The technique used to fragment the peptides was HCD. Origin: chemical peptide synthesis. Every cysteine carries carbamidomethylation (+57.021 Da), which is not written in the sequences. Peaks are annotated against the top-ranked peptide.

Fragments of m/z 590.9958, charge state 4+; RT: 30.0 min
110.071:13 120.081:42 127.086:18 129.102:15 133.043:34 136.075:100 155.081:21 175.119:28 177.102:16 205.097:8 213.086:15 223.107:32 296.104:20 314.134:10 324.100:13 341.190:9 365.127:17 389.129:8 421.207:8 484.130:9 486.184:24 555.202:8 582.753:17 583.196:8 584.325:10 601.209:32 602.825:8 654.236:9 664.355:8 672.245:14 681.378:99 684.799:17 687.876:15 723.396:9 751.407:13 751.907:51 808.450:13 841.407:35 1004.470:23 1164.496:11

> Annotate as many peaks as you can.
175.119 y1 | 584.325 y5 | 681.378 y6 | 341.190 y6^2+ | 841.407 y7 | 421.207 y7^2+ | 1004.470 y8 | 1164.496 y9 | 582.753 y9^2+ | 684.799 y11^2+ | 213.086 b2 | 314.134 b3 | 486.184 b5 | 601.209 b6 | 672.245 b7 | 664.355 y6-17 | 583.196 b6-18 | 654.236 b7-18 | 127.086 int. PG-28 | 155.081 int. PG | 177.102 int. GF-28 | 205.097 int. GF | 296.104 int. CY-28 | 324.100 int. CY | 365.127 int. GFC | 389.129 int. DTGD | 484.130 int. CYC | 110.071 imm. H | 120.081 imm. F | 133.043 imm. C(cam) | 136.075 imm. Y

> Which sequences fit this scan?
PDTGDDAASYGFCYCPGSHKR (prob. 99%)

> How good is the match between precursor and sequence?
Calculation gives m/z 590.9969, hence an error of -1.9 ppm.